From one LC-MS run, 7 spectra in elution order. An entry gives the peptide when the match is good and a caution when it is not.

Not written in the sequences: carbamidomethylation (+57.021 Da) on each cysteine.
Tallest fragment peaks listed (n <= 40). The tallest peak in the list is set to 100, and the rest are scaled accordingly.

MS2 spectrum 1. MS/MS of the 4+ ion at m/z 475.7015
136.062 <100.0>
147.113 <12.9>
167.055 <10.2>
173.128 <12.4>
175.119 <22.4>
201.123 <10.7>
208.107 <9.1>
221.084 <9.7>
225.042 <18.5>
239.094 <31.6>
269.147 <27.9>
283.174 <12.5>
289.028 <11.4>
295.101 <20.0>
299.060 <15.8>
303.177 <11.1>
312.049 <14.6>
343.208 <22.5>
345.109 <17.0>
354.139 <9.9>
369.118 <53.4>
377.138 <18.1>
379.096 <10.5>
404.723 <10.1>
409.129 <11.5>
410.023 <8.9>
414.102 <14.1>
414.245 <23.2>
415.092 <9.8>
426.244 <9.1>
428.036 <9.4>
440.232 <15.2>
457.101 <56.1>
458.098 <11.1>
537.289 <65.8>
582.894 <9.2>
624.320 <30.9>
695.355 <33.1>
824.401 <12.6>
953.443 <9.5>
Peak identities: 175.12 y1 +R | 303.18 y2 +Q | 440.23 y3 +H | 537.29 y4 +P | 269.15 y4(2+) | 624.32 y5 +S | 695.36 y6 +A | 824.40 y7 +E | 953.44 y8 +E | 201.12 b2 +LS | 173.13 a2 | 354.14 internal SEH
Ranked matches: {"LSEHSS(ph)PEEEASPHQR": "80%", "LSEHS(ph)SPEEEASPHQR": "15%"}
The peaks do not settle the modification site.
Protein's organism: Macaca mulatta

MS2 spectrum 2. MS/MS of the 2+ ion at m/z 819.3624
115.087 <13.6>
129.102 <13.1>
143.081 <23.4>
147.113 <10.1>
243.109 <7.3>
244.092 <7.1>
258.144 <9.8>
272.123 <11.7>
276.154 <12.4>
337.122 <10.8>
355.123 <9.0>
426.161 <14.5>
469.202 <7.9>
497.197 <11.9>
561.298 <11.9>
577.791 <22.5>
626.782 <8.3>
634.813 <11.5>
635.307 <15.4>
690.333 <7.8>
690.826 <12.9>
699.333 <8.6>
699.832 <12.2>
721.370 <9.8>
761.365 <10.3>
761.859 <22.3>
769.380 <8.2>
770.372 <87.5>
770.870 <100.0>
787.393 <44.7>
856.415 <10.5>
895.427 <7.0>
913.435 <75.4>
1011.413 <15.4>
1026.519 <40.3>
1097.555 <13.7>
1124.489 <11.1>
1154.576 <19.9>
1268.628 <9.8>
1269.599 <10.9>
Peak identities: 147.11 y1 +K | 276.15 y2 +E | 561.30 y4 +RE | 787.39 y6 +PE | 1011.41 y8 +GS(ph) | 1124.49 y9 +L | 626.78 y11(2+) +GA | 143.08 b2 +AA | 272.12 b3 +E | 129.10 y1-H2O | 258.14 y2-H2O | 769.38 y6-H2O | 856.42 y7-H3PO4 | 913.44 y8-H3PO4 | 1026.52 y9-H3PO4 | 1097.56 y10-H3PO4 | 1154.58 y11-H3PO4 | 577.79 y11-H3PO4(2+) | 1268.63 y12-H3PO4 | 634.81 y12-H3PO4(2+) | 699.33 y13-H3PO4(2+) | 426.16 b5-NH3 | 497.20 b6-NH3 | 115.09 a2 | 770.37 precursor-H3PO4(2+) | 243.11 internal NGA | 244.09 internal EN | 699.83 y13-H3PO4(2+) M+1 | 770.87 precursor-H3PO4(2+) M+1
Ranked matches: {"AAENGALGS(ph)PEREEK": "99%"}
Theoretical neutral mass: 1636.7094 Da | Protein's organism: Macaca mulatta

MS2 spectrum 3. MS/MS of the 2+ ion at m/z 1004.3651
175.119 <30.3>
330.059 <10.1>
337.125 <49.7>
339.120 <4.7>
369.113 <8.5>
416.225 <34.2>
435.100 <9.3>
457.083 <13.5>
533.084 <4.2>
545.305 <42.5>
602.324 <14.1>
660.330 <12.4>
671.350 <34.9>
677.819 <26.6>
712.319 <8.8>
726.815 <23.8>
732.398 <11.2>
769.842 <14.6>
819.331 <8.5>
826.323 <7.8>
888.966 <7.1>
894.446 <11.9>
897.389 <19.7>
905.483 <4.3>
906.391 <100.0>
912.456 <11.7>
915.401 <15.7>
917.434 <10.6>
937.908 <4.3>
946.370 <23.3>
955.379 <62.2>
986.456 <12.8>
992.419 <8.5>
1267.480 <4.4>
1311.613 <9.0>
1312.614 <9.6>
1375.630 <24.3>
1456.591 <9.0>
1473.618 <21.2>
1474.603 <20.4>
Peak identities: 175.12 y1 +R | 545.31 y4 +LQE | 660.33 y5 +D | 917.43 y7 +QE | 726.82 y11(2+) | 986.46 y8-H3PO4 | 677.82 y11-H3PO4(2+) | 955.38 precursor-H3PO4(2+)
Ranked matches: {"GTDDS(ph)PRDS(ph)QEDLQER": "80%", "GT(ph)DDSPRDS(ph)QEDLQER": "5%"}
The peaks do not settle the modification site.
Protein's organism: Macaca mulatta

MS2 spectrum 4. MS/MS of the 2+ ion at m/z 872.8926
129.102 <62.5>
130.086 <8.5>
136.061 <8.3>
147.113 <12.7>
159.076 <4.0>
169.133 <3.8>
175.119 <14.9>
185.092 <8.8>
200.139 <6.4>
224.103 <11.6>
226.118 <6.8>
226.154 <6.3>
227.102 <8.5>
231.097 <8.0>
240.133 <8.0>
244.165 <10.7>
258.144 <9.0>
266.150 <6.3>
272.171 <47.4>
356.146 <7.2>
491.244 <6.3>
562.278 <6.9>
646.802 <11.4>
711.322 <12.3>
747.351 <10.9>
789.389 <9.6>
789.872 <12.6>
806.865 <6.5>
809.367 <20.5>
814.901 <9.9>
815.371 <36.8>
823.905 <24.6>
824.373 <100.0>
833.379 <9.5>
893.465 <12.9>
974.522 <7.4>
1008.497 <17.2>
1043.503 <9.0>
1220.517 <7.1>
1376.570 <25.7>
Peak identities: 147.11 y1 +K | 491.24 y4 +SQE | 562.28 y5 +A | 893.47 y8 +ALF | 1008.50 y9 +D | 789.39 y15(2+) | 129.10 y1-H2O | 130.09 y1-NH3 | 258.14 y2-H2O | 224.10 b3-H3PO4 | 823.91 precursor-H3PO4(2+)
Ranked matches: {"S(ph)PGDTAKDALFASQEK": "85%", "something else": "15%"}
Theoretical neutral mass: 1743.7717 Da

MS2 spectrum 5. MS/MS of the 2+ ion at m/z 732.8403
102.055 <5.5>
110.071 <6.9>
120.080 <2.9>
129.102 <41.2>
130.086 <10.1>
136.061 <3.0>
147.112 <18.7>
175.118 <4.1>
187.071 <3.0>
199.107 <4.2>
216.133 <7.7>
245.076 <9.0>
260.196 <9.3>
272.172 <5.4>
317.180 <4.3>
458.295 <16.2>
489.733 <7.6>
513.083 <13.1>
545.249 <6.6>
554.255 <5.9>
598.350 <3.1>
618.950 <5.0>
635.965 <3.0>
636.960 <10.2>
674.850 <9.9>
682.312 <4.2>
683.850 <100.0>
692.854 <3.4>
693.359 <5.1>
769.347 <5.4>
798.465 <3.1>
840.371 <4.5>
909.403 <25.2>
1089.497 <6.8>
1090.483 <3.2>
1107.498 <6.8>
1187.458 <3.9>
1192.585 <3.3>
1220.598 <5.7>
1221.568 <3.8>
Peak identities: 147.11 y1 +K | 260.20 y2 +L | 458.30 y4 +PT | 682.31 b6 | 769.35 b7 +S | 129.10 y1-H2O | 130.09 y1-NH3 | 598.35 y6-H3PO4 | 798.47 y8-H3PO4 | 909.40 b9-H3PO4 | 1107.50 b11-H3PO4 | 1187.46 b11-H2O | 554.26 b11-H3PO4(2+) | 683.85 precursor-H3PO4(2+) | 187.07 internal GE | 199.11 internal PT | 102.06 imm. E
Ranked matches: {"(pyro)-QDRGELSAS(ph)PTLK": "99%"}
Theoretical neutral mass: 1463.6657 Da

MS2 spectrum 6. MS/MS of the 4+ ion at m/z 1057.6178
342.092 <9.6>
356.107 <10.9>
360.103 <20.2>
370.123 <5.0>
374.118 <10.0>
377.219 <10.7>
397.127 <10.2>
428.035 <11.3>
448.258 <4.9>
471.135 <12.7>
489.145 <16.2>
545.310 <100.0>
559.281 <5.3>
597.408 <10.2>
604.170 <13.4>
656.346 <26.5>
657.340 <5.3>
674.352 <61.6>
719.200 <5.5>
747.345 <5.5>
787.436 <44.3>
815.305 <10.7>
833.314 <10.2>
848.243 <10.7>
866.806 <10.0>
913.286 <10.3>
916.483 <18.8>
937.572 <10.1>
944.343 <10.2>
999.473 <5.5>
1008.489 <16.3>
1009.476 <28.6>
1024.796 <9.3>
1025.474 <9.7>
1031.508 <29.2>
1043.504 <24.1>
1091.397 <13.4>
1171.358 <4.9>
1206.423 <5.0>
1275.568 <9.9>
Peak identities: 377.22 y3 +VMK | 448.26 y4 +A | 545.31 y5 +P | 674.35 y6 +E | 787.44 y7 +I | 916.48 y8 +E | 1031.51 y9 +D | 1275.57 y11 +DE | 833.31 b7 | 1091.40 b9 +EE | 1206.42 b10 +D | 656.35 y6-H2O | 815.31 b7-H2O | 944.34 b8-H2O | 342.09 internal EDD-H2O | 356.11 internal DEE-H2O | 360.10 internal EDD | 374.12 internal DEE | 489.15 internal EEDD
Ranked matches: {"KEDSDEEEEDDS(ph)EEDDEDDEDEDEDEDEIEPAVMK": "85%", "something else": "15%"}
Theoretical neutral mass: 4226.4333 Da

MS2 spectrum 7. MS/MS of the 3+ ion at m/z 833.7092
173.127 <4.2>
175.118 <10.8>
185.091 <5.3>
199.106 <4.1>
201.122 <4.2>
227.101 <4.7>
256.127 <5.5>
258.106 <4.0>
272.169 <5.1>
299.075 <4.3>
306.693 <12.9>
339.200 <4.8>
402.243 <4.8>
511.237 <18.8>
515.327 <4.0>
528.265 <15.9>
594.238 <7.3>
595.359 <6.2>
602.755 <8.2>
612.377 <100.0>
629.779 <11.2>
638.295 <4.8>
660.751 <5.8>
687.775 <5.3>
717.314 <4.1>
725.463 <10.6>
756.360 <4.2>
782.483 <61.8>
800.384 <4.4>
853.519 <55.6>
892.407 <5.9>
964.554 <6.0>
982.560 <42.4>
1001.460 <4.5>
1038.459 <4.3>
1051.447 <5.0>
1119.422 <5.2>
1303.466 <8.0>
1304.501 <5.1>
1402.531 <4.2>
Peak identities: 175.12 y1 +R | 402.24 y3 +QV | 515.33 y4 +L | 612.38 y5 +P | 306.69 y5(2+) | 725.46 y6 +L | 782.48 y7 +G | 853.52 y8 +A | 982.56 y9 +E | 528.27 b4 | 964.55 y9-H2O | 511.24 b4-NH3 | 1038.46 b9-H3PO4 | 1119.42 b9-NH3 | 660.75 b11-H3PO4(2+) | 185.09 internal PS | 258.11 internal QE | 339.20 internal PLQ
Ranked matches: {"QGWRPSS(ph)QEDS(ph)VEAGLPLQVR": "45%", "QGWRPS(ph)SQEDS(ph)VEAGLPLQVR": "45%", "QGWRPS(ph)S(ph)QEDSVEAGLPLQVR": "5%"}
The peaks do not settle the modification site.

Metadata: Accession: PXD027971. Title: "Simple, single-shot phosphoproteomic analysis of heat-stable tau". Species listed for the study: Macaca mulatta and Rattus norvegicus. Experimental condition: material: dorsolateral prefrontal cortex; time: 7 years of age; age group: young; extract: heat-stable fraction, TiO2 phosphopeptide enrichment. The proteins had been digested by trypsin. Source instrument: Q Exactive.